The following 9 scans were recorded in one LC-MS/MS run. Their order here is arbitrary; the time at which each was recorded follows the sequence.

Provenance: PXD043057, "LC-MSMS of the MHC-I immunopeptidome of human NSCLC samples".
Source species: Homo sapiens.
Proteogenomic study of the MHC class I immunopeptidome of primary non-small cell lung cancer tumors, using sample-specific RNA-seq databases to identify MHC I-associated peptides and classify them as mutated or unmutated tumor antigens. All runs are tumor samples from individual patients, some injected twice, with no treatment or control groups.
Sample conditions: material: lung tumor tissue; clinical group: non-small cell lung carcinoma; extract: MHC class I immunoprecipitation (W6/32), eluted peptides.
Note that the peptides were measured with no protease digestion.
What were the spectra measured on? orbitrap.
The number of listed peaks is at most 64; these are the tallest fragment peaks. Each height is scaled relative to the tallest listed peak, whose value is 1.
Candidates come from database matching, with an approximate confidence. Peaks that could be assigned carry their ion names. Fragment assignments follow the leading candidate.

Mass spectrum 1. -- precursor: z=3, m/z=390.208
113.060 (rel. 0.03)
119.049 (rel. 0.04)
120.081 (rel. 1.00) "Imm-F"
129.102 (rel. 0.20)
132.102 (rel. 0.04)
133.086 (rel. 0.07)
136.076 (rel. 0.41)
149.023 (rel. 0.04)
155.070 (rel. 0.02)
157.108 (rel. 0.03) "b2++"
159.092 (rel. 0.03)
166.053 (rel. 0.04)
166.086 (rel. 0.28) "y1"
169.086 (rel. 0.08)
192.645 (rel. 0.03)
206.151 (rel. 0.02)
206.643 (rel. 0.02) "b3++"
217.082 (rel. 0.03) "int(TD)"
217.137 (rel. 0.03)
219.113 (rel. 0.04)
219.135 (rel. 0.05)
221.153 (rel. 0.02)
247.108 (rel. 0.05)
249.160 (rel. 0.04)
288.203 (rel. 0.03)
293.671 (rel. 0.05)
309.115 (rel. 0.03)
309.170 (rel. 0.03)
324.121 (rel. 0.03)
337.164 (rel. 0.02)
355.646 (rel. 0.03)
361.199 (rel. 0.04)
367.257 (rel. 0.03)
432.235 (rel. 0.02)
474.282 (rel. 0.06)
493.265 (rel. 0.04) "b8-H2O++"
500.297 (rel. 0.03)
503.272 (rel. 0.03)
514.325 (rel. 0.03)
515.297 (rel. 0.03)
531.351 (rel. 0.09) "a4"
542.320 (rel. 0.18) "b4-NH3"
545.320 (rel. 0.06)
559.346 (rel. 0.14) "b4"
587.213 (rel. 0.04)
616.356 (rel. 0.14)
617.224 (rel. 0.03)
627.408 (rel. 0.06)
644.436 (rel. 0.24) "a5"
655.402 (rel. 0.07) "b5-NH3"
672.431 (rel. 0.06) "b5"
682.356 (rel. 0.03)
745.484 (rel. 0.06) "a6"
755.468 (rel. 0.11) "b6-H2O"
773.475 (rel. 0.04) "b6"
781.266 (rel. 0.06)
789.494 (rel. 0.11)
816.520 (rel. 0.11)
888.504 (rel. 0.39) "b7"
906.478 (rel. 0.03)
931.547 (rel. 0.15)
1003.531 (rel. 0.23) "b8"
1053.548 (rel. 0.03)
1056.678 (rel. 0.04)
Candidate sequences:
- RRVFITDDF (confidence 0.99)
Elution time: 53.1 minutes

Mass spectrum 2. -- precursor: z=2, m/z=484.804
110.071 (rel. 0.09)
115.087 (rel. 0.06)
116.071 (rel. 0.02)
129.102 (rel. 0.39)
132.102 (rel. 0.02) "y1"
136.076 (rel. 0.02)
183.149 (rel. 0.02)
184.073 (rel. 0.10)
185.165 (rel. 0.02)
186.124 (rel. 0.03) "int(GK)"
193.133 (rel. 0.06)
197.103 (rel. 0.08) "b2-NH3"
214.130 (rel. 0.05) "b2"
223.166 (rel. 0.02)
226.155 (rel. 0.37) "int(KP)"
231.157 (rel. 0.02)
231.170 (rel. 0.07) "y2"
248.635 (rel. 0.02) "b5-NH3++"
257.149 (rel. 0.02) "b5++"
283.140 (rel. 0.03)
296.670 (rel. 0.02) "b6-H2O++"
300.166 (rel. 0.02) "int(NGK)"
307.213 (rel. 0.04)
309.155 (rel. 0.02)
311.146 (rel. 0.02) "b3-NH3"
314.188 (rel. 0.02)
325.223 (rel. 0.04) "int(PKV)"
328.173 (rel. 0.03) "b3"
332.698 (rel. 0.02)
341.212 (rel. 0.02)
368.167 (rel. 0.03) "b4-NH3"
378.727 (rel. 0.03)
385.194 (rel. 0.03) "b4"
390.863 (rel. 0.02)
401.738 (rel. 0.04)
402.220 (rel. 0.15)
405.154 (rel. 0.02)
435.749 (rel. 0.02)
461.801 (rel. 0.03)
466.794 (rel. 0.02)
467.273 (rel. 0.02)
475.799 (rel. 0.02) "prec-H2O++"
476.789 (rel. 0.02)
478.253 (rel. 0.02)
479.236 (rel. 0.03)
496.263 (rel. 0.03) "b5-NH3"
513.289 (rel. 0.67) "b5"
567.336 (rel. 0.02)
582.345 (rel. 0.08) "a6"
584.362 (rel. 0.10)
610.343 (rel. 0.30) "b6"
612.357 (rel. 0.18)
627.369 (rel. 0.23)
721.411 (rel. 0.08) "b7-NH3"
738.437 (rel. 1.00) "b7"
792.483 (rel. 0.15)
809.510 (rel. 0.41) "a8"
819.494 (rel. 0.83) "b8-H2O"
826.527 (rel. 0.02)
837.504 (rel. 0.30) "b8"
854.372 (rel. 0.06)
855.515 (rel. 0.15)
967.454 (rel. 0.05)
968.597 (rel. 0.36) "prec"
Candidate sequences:
- GRNGKPKVI (confidence 0.99)
Elution time: 16.6 minutes

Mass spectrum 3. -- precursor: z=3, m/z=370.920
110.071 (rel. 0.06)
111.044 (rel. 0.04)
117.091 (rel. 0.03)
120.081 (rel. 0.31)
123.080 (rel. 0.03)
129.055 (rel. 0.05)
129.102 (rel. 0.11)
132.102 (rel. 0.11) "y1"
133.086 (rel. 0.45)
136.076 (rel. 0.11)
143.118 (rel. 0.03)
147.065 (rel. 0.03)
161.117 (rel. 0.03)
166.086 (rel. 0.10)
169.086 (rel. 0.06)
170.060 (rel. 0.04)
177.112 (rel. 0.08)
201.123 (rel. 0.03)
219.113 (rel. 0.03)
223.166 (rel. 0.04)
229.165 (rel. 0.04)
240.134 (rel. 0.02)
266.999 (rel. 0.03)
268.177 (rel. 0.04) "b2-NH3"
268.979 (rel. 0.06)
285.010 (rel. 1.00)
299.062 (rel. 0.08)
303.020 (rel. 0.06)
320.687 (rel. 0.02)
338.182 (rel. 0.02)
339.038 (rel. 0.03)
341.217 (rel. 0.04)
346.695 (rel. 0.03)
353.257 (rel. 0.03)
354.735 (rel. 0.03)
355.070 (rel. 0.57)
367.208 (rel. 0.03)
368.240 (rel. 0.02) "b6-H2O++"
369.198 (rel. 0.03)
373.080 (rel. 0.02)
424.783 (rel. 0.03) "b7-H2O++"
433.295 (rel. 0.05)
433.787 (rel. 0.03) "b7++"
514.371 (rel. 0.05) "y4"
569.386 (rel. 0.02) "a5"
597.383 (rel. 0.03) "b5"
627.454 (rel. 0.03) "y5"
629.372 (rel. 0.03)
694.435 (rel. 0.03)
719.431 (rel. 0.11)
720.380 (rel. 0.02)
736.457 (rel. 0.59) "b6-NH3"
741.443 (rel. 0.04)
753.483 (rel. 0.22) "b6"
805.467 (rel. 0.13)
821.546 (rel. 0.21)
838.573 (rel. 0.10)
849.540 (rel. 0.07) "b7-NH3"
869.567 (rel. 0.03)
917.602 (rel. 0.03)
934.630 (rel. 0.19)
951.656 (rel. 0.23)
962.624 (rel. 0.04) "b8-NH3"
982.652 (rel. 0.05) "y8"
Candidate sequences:
- KRQALRLLL (confidence 0.99)
Elution time: 54.3 minutes

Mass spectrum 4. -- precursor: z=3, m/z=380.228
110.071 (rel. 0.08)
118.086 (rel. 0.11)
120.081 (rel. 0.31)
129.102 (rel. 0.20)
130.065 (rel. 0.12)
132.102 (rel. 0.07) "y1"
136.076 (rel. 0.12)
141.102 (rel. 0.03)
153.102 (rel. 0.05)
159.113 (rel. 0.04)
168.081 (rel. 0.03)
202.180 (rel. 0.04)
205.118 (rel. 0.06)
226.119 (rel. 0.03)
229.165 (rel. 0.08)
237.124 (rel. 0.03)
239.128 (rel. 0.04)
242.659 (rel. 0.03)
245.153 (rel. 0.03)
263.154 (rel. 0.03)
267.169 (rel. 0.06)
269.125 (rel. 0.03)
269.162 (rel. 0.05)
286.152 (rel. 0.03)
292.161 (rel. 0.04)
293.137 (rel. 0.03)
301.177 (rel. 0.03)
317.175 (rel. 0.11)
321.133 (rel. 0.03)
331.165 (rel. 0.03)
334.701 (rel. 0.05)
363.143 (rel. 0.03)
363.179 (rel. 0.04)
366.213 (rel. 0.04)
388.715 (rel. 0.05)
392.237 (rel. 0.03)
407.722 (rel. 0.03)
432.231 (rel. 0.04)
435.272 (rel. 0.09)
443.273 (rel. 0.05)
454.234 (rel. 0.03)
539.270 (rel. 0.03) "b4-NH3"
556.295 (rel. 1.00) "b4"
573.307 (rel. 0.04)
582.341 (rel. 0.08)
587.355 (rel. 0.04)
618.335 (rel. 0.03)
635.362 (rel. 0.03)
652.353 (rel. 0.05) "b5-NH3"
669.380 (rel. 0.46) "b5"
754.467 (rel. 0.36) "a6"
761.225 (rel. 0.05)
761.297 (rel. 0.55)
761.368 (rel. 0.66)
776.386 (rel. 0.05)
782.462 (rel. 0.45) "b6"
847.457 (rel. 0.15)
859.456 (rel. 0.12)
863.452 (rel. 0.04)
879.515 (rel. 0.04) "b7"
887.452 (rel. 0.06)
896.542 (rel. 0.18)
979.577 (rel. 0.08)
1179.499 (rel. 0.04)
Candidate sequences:
- RRQDLLPQL (confidence 0.99)
Elution time: 55.1 minutes

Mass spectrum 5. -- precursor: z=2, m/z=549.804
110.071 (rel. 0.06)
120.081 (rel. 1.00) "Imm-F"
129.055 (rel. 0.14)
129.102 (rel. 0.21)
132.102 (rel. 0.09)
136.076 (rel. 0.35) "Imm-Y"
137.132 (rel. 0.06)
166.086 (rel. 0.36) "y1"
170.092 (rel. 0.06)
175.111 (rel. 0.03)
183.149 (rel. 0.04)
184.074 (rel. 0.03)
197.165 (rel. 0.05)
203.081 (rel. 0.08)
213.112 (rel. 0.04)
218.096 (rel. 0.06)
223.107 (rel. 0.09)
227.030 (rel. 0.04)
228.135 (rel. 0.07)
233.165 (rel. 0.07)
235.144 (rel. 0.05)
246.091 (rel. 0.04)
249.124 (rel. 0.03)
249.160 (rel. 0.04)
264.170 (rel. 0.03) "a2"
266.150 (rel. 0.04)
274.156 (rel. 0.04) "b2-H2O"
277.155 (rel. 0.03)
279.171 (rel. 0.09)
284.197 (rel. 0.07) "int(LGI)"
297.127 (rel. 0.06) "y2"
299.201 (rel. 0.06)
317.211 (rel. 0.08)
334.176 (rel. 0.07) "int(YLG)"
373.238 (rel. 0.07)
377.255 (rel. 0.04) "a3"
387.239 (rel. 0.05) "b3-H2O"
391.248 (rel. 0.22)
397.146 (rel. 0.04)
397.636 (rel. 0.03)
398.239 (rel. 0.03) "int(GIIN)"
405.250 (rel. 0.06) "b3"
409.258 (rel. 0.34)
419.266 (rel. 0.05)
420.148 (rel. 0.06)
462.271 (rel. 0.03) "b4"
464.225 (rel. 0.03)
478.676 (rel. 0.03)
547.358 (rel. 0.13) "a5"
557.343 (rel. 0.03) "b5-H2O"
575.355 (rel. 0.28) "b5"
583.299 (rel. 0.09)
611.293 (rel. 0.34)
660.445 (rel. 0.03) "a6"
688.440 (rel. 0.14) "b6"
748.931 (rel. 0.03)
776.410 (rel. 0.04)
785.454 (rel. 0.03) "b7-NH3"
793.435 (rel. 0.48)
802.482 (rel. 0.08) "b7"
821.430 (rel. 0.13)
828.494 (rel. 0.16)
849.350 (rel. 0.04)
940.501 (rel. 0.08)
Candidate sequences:
- KYLGIINMF (confidence 0.99)
Elution time: 80.9 minutes

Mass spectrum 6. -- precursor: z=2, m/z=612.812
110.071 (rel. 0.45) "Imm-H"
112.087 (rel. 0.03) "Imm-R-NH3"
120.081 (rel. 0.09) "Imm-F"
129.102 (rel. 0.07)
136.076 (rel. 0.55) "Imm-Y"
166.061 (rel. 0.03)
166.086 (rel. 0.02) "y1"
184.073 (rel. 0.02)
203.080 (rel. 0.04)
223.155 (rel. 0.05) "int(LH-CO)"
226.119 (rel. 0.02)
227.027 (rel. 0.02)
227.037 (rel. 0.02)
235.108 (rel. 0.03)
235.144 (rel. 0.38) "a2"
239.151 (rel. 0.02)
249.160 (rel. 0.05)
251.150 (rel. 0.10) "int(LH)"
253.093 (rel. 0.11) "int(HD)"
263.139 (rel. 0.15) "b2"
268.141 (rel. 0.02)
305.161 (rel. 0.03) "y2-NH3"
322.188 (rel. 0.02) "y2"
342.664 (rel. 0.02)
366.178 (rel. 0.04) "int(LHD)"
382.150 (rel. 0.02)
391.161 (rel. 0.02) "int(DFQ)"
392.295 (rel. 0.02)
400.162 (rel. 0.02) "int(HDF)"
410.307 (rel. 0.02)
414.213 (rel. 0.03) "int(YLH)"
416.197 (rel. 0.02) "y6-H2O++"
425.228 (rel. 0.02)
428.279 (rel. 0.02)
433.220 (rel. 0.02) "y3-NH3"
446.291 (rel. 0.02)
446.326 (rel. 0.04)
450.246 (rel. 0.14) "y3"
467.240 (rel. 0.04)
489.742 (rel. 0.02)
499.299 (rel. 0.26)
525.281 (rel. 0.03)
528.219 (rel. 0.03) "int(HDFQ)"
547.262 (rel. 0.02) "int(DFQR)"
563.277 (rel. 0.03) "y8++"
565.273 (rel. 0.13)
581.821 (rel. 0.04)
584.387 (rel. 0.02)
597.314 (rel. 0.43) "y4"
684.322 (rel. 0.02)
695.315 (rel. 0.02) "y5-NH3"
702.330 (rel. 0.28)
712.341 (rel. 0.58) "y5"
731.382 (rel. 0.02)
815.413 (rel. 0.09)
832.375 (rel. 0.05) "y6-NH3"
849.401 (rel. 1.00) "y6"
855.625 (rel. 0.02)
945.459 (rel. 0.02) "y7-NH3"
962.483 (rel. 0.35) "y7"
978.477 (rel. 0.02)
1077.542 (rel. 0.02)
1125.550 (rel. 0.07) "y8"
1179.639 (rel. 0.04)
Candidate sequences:
- VYLHDFQRF (confidence 0.99)
Elution time: 51.3 minutes

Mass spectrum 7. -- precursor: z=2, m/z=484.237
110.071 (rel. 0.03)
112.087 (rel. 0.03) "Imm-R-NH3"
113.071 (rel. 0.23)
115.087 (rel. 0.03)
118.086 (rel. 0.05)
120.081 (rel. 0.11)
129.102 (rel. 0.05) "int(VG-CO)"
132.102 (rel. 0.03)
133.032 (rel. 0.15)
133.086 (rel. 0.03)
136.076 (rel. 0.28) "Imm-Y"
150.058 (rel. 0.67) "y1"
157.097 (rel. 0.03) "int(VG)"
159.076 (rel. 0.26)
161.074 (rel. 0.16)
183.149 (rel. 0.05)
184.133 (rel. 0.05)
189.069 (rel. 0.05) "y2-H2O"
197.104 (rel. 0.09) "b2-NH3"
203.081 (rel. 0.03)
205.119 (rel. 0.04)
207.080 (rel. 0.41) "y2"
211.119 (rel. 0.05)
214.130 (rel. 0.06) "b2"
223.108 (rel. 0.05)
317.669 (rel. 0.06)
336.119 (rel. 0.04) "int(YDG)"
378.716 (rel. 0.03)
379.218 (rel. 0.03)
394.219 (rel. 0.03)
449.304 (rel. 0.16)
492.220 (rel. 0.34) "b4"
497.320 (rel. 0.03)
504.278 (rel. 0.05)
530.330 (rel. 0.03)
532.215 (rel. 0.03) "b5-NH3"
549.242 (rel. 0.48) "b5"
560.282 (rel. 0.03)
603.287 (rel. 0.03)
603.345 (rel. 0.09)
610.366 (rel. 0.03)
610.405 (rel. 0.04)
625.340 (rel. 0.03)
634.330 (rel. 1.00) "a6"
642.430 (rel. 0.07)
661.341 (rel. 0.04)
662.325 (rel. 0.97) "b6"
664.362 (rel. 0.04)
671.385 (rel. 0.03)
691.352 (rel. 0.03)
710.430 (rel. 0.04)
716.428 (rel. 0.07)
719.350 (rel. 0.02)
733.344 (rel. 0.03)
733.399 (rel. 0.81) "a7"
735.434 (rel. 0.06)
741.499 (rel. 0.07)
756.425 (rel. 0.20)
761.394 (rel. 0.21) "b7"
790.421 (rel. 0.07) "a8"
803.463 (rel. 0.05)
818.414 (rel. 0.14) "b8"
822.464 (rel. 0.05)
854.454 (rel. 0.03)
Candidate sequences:
- GRYDGLVGM (confidence 0.99)
Elution time: 47.6 minutes

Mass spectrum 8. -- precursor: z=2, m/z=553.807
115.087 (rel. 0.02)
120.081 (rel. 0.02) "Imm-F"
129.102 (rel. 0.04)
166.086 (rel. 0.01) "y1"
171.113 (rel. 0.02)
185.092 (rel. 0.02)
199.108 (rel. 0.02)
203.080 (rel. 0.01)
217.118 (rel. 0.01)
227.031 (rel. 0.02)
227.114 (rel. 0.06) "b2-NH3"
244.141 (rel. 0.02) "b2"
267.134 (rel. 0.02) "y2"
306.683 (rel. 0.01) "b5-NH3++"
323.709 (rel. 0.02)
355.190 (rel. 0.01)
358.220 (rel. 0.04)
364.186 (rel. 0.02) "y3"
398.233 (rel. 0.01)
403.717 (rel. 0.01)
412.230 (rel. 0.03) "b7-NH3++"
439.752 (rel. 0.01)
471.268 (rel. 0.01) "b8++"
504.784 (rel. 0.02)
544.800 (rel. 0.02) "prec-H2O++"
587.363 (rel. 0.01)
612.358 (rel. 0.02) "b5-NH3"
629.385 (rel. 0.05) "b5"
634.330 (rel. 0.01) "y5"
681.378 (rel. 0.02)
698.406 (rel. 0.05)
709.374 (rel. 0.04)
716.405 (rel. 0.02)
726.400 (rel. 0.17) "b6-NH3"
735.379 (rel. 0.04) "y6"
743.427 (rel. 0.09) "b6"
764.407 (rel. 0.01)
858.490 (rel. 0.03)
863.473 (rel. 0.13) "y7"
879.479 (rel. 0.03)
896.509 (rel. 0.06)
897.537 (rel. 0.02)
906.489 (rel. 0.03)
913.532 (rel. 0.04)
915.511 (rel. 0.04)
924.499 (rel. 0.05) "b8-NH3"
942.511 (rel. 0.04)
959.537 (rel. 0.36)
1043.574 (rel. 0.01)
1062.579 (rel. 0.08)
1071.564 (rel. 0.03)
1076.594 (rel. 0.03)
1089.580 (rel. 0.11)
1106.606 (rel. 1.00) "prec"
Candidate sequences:
- SRKTRNPTF (confidence 0.99)
Elution time: 20.0 minutes

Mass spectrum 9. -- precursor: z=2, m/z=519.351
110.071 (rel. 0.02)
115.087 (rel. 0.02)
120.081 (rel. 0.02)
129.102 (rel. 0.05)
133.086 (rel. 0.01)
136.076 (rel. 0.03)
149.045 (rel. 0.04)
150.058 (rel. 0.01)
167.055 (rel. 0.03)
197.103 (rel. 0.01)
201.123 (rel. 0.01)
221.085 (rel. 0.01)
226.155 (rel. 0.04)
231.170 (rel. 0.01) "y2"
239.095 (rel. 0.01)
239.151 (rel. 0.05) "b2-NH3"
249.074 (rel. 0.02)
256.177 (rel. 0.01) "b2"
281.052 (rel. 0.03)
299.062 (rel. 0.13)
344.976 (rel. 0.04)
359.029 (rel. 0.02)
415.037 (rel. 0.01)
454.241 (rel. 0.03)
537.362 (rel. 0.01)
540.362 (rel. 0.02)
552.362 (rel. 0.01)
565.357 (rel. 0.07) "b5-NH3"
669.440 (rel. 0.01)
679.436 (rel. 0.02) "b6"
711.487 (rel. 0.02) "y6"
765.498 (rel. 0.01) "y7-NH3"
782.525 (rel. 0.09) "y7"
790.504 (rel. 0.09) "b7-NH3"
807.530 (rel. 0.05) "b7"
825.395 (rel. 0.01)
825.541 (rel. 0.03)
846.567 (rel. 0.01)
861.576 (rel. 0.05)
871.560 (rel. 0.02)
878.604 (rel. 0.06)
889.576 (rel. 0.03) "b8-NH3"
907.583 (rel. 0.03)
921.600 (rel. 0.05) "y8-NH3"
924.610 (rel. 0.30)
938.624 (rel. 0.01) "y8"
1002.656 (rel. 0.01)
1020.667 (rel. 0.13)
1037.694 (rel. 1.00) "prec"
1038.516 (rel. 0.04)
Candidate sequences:
- VRAVRPKVL (confidence 0.99)
Elution time: 26.4 minutes